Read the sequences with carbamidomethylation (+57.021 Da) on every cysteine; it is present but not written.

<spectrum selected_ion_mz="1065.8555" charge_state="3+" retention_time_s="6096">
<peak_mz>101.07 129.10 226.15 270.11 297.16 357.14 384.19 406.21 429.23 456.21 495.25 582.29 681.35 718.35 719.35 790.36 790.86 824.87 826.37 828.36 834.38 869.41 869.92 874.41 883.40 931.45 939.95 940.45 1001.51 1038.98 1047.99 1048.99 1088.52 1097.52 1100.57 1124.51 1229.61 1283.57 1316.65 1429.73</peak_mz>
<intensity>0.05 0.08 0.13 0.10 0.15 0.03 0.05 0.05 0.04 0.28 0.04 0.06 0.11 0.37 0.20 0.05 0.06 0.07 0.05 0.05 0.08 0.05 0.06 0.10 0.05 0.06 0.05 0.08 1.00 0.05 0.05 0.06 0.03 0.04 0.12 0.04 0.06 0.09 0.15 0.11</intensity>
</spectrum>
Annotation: 406.21 y4+, 718.35 y7+ +PTN, 1001.51 y10+ +PSV, 1100.57 y11+ +V, 1229.61 y12+ +E, 1316.65 y13+ +S, 1429.73 y14+ +L, 456.21 b5+, 681.35 b7+ +PK, 1283.57 b13+, 790.36 b16++ +PAQ, 883.40 b18++ +SV, 939.95 b19++ +L, 1047.99 b21++ +SE, 1097.52 b22++ +V, 129.10 y1-H2O+, 824.87 b17-H2O++, 874.41 b18-H2O++, 1038.98 b21-H2O++, 1088.52 b22-H2O++, 226.15 PK internal, 270.11 GPD internal, 297.16 PAQ internal, 357.14 SGPD internal, 384.19 SPAQ internal, 429.23 VLSE internal, 101.07 imm Q, 790.86 b16++ M+1, 940.45 b19++ M+1
Sequences that fit: {"VSGPDPKPGSNCSPAQSVLSEVPSVPTNGMAK picked at isotope +1": "90%"}
PTMs: only the fixed ones; Formula: C134H220N38O48S2; Theoretical neutral mass: 3193.5384 Da; Share of listed intensity explained: 83%; Source protein: Ubiquitin-like modifier-activating enzyme 1 (UBA1, P22314); Position in protein: 12-43; Protein's organism: Homo sapiens; Observed mass: 3194.545 Da (M+1 peak); Stretches of unproven order: V1-D5, P6-K7, P8-S13, P14-Q16, S17-V18, P23-V25, P26-N28, G29-K32

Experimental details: Sample from Homo sapiens. The sample: method: strong cation exchange fractionation; extract: strong cation exchange peptide fraction; fraction: SCX fraction 4. Proteins were cut into peptides with trypsin. The fragments were produced by HCD.